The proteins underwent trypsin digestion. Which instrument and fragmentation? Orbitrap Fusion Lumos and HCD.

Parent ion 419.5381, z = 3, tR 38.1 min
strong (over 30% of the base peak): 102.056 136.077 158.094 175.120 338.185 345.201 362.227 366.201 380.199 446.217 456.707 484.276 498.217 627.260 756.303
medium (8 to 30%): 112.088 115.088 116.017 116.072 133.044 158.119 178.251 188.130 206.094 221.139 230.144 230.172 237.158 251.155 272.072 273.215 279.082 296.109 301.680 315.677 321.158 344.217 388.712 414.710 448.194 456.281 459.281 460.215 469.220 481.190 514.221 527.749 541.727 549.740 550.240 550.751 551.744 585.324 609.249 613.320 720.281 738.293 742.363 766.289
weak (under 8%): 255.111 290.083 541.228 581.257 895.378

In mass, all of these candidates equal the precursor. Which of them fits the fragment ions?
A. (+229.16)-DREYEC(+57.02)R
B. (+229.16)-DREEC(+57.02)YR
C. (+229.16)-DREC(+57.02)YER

B, namely (+229.16)-DREEC(+57.02)YR. Count the b and y ions that match: 7 for A, 11 for B and 7 for C.

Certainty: near certain, 99%
Ion assignments:
- 136.077: Imm-Y
- 175.120: y1
- 498.217: y3
- 338.185: y2
- 756.303: y5
- 627.260: y4
- 484.276: b2-NH3
- 345.201: b1
- 380.199: b4++
- 102.056: Imm-E
- 456.707: y6++
- 158.094: y1-NH3
- 613.320: b3-NH3
- 133.044: Imm-C(cam)
- 609.249: y4-H2O
- 321.158: y2-NH3
- 112.088: Imm-R-NH3
- 251.155: b2++
- 460.215: b5++
- 738.293: y5-H2O
- 481.190: y3-NH3
- 742.363: b4-NH3
- 230.172: whole tag
- 448.194: y6-NH3++
- 315.677: b3++
- 272.072: int(EC(+57.02)-H2O)
- 895.378: y6-NH3
- 290.083: int(EC(+57.02))